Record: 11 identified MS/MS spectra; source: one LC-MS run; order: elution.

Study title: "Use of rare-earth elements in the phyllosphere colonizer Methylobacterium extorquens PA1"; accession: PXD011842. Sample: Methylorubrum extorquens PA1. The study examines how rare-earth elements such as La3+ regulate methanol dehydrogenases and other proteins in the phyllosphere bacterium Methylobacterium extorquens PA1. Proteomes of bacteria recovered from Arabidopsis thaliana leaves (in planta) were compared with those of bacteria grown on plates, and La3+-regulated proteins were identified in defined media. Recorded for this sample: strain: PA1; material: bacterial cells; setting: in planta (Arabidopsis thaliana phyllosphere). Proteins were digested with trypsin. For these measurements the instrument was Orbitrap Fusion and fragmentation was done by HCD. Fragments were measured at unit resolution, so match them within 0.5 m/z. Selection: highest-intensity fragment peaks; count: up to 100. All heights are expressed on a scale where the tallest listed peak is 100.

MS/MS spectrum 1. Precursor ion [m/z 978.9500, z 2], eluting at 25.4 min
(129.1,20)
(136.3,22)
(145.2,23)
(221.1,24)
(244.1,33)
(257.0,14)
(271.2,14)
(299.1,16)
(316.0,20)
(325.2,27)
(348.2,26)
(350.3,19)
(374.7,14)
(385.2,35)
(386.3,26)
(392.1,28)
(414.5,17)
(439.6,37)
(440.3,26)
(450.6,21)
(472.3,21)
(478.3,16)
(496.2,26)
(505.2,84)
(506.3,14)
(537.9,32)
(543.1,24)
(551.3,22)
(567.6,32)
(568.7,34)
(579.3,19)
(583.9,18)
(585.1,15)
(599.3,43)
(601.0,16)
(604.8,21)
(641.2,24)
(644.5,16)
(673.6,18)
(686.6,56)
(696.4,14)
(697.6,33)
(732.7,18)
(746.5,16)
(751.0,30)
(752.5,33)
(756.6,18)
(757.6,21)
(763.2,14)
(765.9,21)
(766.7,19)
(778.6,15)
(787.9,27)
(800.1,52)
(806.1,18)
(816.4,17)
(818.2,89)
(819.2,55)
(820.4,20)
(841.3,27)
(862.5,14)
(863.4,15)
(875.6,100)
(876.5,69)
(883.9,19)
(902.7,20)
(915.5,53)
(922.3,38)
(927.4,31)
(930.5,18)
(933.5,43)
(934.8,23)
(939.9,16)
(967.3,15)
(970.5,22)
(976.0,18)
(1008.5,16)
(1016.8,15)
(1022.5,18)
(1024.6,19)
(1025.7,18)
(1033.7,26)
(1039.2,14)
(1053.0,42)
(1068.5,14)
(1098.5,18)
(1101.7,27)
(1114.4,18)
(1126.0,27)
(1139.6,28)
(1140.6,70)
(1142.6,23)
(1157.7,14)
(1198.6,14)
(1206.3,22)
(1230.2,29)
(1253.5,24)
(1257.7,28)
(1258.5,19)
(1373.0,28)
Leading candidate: DQAAAENPKVDPTDESNR
Confidence: fairly high, 90%
Other candidates: none close
Chemical formula: C78H125N25O34
Protein match: DUF3072 domain-containing protein (BK022_06860, A0A1S1PBB4)
Location: 12-29
Organism: Methylorubrum extorquens
Assigned peaks: 505.2: y(4), 818.2: y(7), 933.5: y(8), 1257.7: y(11), 686.6: y(12)++, 751.0: y(13)++, 244.1: b(2), 1024.6: b(10), 1139.6: b(11), 271.2: y(2)-H2O, 440.3: b(5)-NH3, 506.3: y(4) 13C, 819.2: y(7) 13C

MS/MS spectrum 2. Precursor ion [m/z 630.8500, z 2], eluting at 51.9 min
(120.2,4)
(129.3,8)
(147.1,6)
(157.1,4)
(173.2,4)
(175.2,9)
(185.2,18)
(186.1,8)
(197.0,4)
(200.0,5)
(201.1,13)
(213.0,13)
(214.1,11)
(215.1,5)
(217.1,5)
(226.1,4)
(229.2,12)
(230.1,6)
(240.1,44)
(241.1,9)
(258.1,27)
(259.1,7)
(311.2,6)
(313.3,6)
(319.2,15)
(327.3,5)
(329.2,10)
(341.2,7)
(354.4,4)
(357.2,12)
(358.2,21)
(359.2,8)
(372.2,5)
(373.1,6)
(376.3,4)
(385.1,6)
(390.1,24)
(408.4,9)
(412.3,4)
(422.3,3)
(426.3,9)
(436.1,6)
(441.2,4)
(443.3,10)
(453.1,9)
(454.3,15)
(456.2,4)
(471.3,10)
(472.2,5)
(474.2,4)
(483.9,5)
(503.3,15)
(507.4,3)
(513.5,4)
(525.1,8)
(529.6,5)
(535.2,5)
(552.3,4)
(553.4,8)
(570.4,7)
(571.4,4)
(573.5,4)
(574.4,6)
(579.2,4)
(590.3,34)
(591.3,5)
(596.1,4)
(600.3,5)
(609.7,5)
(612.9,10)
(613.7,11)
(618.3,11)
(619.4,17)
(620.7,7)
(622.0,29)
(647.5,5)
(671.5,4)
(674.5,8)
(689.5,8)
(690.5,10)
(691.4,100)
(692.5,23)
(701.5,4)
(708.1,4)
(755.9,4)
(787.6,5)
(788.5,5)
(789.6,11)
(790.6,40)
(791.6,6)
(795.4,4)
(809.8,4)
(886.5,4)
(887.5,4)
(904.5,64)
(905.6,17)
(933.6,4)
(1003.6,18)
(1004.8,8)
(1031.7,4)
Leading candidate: GSIVNVTSIAGSR
Confidence: high, 99%
Other candidates: none close
Chemical formula: C52H93N17O19
Assigned peaks: 175.2: y(1), 319.2: y(3), 390.1: y(4), 503.3: y(5), 590.3: y(6), 691.4: y(7), 790.6: y(8), 904.5: y(9), 1003.6: y(10), 258.1: b(3), 357.2: b(4), 471.3: b(5), 570.4: b(6), 671.5: b(7), 157.1: y(1)-H2O, 886.5: y(9)-H2O, 887.5: y(9)-NH3, 240.1: b(3)-H2O, 454.3: b(5)-NH3, 552.3: b(6)-H2O, 553.4: b(6)-NH3, 329.2: a(4), 443.3: a(5), 622.0: p-H2O++, 591.3: y(6) 13C, 692.5: y(7) 13C, 791.6: y(8) 13C, 905.6: y(9) 13C, 1004.8: y(10) 13C

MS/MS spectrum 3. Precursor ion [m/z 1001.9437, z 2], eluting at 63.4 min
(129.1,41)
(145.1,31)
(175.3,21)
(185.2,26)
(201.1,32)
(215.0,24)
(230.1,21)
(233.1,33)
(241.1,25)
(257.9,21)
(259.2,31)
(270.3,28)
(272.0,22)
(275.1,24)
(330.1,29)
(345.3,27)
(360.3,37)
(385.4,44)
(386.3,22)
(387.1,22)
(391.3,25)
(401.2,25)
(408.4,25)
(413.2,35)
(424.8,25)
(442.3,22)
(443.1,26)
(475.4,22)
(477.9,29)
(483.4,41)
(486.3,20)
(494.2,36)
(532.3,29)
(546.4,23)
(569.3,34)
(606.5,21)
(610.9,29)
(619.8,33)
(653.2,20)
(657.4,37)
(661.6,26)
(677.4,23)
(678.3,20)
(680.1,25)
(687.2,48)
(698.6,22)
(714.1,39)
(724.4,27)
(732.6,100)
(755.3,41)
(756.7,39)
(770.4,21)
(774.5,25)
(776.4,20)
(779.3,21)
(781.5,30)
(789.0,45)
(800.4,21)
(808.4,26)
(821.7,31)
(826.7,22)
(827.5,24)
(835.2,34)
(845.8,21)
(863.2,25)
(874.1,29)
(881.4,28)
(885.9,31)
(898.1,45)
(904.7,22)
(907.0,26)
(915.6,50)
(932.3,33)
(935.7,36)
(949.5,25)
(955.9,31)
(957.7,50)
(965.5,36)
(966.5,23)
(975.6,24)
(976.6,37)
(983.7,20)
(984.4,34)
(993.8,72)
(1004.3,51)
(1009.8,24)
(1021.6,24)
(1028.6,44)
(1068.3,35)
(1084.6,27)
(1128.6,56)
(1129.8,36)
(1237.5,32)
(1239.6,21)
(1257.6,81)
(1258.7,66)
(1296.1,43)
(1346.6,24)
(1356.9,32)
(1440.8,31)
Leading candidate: WAEEMVETAEGIDEHTR
Confidence: high, 98%
Other candidates: none close
Chemical formula: C84H127N23O32S
Assigned peaks: 175.3: y(1), 413.2: y(3), 657.4: y(5), 770.4: y(6), 827.5: y(7), 1128.6: y(10), 1257.6: y(11), 1356.9: y(12), 976.6: b(8), 1346.6: b(12), 1239.6: y(11)-H2O, 230.1: a(2), 1129.8: y(10) 13C, 1258.7: y(11) 13C

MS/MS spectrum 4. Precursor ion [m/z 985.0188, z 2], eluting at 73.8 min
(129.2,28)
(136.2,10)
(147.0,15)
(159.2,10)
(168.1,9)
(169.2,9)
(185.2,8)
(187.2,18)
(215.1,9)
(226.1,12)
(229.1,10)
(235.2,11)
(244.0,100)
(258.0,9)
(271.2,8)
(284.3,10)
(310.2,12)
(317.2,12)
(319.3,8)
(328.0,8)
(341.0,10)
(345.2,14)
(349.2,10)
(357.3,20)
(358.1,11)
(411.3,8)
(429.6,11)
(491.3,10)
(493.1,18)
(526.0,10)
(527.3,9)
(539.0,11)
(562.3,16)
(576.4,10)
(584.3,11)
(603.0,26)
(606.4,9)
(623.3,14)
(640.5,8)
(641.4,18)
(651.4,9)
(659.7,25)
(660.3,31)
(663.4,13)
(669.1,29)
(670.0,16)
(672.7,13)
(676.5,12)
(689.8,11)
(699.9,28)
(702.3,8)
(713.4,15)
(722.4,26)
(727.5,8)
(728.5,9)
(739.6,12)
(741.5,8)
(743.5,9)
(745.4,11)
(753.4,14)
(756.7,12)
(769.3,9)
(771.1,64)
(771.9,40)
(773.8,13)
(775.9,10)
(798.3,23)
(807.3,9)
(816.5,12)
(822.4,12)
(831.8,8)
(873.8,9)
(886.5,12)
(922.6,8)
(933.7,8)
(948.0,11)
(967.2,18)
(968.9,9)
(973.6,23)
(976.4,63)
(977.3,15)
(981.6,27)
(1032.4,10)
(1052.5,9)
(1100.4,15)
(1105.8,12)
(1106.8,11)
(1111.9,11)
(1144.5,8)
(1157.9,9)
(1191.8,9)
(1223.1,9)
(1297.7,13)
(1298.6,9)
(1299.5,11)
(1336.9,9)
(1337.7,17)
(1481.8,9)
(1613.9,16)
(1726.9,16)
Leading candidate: LTLTPHDGSDAVEYLIPK
Confidence: high, 99%
Other candidates: none close
Chemical formula: C89H141N21O29
Protein match: DNA-directed RNA polymerase subunit beta' (rpoC, A9W8N9)
Location: 1177-1194
Organism: Methylorubrum extorquens
Assigned peaks: 147.0: y(1), 244.0: y(2), 357.3: y(3), 722.4: y(13)++, 771.1: y(14)++, 215.1: b(2), 328.0: b(3), 663.4: b(6), 922.6: b(9), 226.1: y(2)-H2O, 745.4: y(6)-NH3, 310.2: b(3)-H2O, 411.3: b(4)-H2O, 187.2: a(2), 976.4: p-H2O++, 136.2: Y immonium

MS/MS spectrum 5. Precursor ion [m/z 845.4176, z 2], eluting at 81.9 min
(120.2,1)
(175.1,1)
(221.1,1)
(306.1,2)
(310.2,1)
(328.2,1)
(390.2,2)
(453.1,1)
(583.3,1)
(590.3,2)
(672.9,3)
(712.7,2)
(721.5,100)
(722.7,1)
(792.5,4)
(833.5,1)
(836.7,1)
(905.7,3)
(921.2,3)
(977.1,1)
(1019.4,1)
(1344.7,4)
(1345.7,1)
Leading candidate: FTPPDNLLAMAESGAR
Confidence: fairly high, 90%
Other candidates: none close
Chemical formula: C73H116N20O24S
Protein match: enoyl-CoA hydratase (TK0001_2491, A0A2N9AP60)
Location: 709-724
Organism: Methylorubrum extorquens
Assigned peaks: 175.1: y(1), 390.2: y(4), 590.3: y(6), 792.5: y(8), 905.7: y(9), 1344.7: y(13), 672.9: y(13)++, 328.2: b(3)-H2O, 721.5: y(7) or y(14)++, 1345.7: y(13) 13C

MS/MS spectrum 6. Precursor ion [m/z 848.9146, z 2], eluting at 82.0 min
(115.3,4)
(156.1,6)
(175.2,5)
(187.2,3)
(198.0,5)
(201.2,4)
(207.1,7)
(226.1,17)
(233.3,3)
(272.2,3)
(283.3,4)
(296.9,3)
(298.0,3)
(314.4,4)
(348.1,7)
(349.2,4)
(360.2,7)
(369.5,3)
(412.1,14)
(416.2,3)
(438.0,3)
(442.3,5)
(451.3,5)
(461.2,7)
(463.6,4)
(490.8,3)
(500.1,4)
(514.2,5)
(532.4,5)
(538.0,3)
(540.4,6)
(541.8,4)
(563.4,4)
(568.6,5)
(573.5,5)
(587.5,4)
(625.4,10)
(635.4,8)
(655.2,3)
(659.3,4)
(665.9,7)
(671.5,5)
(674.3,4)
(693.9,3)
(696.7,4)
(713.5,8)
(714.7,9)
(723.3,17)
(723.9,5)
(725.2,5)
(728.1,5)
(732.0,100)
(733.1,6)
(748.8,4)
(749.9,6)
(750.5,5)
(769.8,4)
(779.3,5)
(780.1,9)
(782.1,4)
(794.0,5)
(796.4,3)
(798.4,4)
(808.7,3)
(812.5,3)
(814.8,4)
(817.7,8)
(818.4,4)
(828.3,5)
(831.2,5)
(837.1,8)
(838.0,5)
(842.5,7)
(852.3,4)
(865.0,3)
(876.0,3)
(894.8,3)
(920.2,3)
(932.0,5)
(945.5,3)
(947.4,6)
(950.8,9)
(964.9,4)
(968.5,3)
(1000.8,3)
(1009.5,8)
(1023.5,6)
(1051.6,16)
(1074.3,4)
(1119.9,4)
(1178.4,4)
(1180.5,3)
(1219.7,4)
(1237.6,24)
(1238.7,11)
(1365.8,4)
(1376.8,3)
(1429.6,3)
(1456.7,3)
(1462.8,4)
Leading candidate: SFPQGETSLDALFER
Confidence: high, 99%
Other candidates: none close
Chemical formula: C75H113N19O26
Protein match: Peptidoglycan binding-like domain-containing protein (TK0001_4627, A0A2N9AV43)
Location: 176-190
Organism: Methylorubrum extorquens
Assigned peaks: 175.2: y(1), 451.3: y(3), 635.4: y(5), 750.5: y(6), 1051.6: y(9), 1237.6: y(11), 1462.8: y(13), 732.0: y(13)++, 947.4: b(9), 1219.7: y(11)-H2O, 207.1: a(2), 1238.7: y(11) 13C

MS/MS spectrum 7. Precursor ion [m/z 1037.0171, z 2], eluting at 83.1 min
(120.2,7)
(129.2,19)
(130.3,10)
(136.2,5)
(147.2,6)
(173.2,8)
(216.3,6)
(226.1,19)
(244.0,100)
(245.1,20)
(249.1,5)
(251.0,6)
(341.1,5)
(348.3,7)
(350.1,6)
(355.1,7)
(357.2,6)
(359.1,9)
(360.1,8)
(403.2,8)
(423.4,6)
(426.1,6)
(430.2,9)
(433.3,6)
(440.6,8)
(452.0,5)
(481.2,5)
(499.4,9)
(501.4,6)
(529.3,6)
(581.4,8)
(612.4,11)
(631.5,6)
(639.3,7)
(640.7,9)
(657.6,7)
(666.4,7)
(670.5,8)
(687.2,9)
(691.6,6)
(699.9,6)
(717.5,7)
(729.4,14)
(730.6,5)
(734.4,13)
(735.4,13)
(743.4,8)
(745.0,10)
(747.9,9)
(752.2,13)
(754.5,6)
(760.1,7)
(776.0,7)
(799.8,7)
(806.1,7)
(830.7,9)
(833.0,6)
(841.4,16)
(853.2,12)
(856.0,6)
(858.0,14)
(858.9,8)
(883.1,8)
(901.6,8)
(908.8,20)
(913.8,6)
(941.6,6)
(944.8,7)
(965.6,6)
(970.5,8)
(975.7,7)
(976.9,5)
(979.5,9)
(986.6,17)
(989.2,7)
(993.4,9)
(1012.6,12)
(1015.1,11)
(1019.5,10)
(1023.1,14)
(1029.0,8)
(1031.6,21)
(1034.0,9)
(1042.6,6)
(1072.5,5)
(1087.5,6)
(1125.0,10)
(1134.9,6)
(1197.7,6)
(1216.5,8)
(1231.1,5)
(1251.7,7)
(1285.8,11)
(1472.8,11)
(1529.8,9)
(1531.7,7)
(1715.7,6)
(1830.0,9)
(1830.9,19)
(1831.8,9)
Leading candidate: SGLTWDEANLKEWLADPK
Confidence: high, 99%
Other candidates: none close
Chemical formula: C94H141N23O30
Protein match: C-type cytochrome (cycA, A0A1S1P5L5)
Location: 73-90
Organism: Methylorubrum extorquens
Assigned peaks: 147.2: y(1), 244.0: y(2), 430.2: y(4), 729.4: y(6), 986.6: y(8), 908.8: y(15)++, 993.4: y(17)++, 1087.5: b(10), 1830.0: b(16), 226.1: y(2)-H2O, 841.4: y(7)-NH3, 1197.7: b(11)-H2O, 359.1: y(3) or b(4), 858.0: y(14)++ or b(15)++, 730.6: y(6) 13C

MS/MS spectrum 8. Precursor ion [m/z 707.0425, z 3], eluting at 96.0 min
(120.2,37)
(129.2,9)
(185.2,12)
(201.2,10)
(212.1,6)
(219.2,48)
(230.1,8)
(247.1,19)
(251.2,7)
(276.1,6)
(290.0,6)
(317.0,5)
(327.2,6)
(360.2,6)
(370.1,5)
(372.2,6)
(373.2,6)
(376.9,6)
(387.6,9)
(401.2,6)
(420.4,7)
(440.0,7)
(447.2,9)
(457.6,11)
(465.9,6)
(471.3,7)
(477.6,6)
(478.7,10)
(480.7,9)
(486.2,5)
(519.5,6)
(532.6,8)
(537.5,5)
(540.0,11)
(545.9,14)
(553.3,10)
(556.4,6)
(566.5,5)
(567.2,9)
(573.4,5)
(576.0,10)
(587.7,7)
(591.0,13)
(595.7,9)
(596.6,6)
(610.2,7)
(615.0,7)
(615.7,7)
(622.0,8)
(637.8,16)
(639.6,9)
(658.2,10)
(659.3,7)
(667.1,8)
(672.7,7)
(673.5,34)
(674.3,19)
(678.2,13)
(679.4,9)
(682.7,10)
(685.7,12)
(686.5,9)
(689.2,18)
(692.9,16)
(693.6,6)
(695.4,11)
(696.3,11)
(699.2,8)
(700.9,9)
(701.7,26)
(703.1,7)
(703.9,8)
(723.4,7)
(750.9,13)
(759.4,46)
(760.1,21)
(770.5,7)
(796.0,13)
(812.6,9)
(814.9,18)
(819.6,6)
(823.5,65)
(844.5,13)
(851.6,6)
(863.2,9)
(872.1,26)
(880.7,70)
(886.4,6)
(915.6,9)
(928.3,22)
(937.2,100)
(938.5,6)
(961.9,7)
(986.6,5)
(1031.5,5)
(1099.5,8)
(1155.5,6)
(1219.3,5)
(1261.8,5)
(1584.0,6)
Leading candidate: FVLNQGDAWTLMLEGLRR
Confidence: high, 99%
Other candidates: none close
Chemical formula: C95H151N27O26S
Protein match: Maltokinase (treS, A0A1S1P8L9)
Location: 796-813
Organism: Methylorubrum extorquens
Assigned peaks: 251.2: y(4)++, 372.2: y(6)++, 637.8: y(10)++, 673.5: y(11)++, 759.4: y(13)++, 823.5: y(14)++, 880.7: y(15)++, 937.2: y(16)++, 986.6: y(17)++, 658.2: y(17)+++, 247.1: b(2), 360.2: b(3), 1031.5: b(9), 567.2: b(10)++, 689.2: b(12)++, 219.2: a(2), 120.2: F immonium

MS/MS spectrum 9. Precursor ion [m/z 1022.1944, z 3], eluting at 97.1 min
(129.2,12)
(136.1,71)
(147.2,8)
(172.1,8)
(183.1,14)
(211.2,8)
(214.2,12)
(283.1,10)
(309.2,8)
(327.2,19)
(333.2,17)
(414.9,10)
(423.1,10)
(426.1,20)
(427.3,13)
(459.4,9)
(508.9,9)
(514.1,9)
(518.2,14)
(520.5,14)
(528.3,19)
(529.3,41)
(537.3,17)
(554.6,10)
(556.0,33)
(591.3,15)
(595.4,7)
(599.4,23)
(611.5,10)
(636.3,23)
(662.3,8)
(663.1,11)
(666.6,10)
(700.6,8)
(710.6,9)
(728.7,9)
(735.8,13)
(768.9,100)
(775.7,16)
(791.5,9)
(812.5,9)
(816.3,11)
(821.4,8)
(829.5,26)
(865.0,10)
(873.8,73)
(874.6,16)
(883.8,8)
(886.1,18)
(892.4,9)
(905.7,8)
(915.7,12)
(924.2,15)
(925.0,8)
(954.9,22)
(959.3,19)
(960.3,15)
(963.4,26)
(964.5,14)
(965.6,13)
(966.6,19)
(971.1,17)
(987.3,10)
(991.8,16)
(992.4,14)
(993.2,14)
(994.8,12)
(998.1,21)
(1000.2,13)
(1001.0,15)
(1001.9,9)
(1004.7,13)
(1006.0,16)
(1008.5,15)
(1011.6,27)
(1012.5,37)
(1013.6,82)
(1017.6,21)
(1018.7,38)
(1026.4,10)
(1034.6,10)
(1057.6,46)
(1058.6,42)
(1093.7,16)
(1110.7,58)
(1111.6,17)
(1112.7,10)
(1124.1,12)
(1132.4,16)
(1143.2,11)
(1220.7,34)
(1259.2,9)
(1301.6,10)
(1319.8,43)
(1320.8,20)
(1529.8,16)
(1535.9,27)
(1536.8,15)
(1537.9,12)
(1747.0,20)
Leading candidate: NGDKLATELDYVPLPDNVVGLIHEEWK
Confidence: high, 99%
Other candidates: none close
Chemical formula: C139H214N34O44
Assigned peaks: 147.2: y(1), 333.2: y(2), 591.3: y(4), 1011.6: y(8), 1110.7: y(9), 556.0: y(9)++, 1535.9: y(13), 768.9: y(13)++, 873.8: y(15)++, 1004.7: y(17)++, 172.1: b(2), 528.3: b(5), 599.4: b(6), 829.5: b(8), 1057.6: b(10), 529.3: b(10)++, 1220.7: b(11), 1319.8: b(12), 1529.8: b(14), 1018.7: b(19)-H2O++, 136.1: Y immonium, 1111.6: y(9) 13C, 1320.8: b(12) 13C, 1536.8: y(13) 13C

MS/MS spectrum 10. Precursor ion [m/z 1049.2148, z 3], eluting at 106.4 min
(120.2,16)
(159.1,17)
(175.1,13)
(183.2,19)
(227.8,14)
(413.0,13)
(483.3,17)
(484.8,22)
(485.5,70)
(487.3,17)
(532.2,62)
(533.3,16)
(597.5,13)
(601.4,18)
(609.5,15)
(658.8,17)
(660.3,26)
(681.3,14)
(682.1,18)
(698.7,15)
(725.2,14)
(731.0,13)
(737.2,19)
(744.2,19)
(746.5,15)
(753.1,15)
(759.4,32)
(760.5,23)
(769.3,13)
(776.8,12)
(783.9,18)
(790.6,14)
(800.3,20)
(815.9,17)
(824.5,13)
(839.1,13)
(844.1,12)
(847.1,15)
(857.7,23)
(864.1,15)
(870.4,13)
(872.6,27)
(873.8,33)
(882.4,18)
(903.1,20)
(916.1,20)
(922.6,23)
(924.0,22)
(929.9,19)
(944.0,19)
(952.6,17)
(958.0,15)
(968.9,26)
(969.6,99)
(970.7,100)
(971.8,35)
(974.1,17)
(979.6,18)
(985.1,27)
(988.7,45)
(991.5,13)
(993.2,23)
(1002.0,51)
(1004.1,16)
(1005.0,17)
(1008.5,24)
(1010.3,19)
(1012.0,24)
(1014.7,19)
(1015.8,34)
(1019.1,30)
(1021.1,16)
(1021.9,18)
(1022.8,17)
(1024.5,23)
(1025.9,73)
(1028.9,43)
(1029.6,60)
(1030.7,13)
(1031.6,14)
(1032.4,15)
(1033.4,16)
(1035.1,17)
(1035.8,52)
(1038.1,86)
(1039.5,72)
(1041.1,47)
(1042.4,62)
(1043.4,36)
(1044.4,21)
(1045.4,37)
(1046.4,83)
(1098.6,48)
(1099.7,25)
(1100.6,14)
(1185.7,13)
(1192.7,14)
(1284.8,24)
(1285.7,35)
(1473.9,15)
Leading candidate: LPSGKPIEFEFLDSDSVWEPIVQPFIR
Confidence: fairly high, 90%
Other candidates: none close
Chemical formula: C149H221N33O42
Assigned peaks: 175.1: y(1), 532.2: y(4), 660.3: y(5), 759.4: y(6), 872.6: y(7), 969.6: y(8), 1284.8: y(10), 483.3: b(5), 1473.9: b(13), 737.2: b(13)++, 882.4: b(16)++, 922.6: b(17)-H2O++, 183.2: a(2), 485.5: b(9)++ or y(8)++, 952.6: y(8)-NH3 or b(9)-NH3, 1024.5: y(17)++ or b(18)++, 1098.6: y(9) or b(10), 120.2: F immonium, 159.1: W immonium, 533.3: y(4) 13C

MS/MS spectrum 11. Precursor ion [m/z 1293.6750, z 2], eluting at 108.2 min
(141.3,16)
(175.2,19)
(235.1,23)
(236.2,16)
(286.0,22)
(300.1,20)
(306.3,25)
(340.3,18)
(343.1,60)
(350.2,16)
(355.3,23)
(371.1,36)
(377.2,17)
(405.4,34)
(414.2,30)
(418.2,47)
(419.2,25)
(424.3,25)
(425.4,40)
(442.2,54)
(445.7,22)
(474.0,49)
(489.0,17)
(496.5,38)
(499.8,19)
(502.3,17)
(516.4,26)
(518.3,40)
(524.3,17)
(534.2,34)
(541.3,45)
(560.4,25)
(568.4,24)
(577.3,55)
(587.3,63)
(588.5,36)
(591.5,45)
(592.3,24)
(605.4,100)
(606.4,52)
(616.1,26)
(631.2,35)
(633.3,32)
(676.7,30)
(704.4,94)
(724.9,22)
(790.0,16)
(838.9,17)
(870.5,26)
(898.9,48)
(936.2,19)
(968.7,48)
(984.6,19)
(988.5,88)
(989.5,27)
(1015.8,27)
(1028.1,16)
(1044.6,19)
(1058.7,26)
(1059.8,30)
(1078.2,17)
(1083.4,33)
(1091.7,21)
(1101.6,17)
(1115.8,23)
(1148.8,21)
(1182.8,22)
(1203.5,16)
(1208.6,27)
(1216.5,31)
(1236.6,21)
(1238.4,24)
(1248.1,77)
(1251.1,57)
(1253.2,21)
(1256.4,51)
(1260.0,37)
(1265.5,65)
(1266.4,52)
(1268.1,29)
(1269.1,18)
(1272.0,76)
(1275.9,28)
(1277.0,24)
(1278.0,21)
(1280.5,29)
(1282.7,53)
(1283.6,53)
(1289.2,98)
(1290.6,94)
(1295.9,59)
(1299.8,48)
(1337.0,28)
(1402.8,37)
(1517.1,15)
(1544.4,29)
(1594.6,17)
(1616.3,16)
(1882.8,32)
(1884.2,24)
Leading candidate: ADLAAYVPELTIIDLPSFQADPAR
Confidence: fairly high, 90%
Other candidates: none close
Chemical formula: C118H184N28O37
Protein match: Phosphoenolpyruvate carboxykinase (ATP) (pckA, A9W382)
Location: 147-170
Organism: Methylorubrum extorquens
Assigned peaks: 175.2: y(1), 343.1: y(3), 988.5: y(9), 1101.6: y(10), 1216.5: y(11), 1882.8: y(17), 300.1: b(3), 371.1: b(4), 442.2: b(5), 605.4: b(6), 704.4: b(7), 424.3: b(5)-H2O, 587.3: b(6)-H2O, 414.2: a(5), 577.3: a(6), 606.4: b(6) 13C, 989.5: y(9) 13C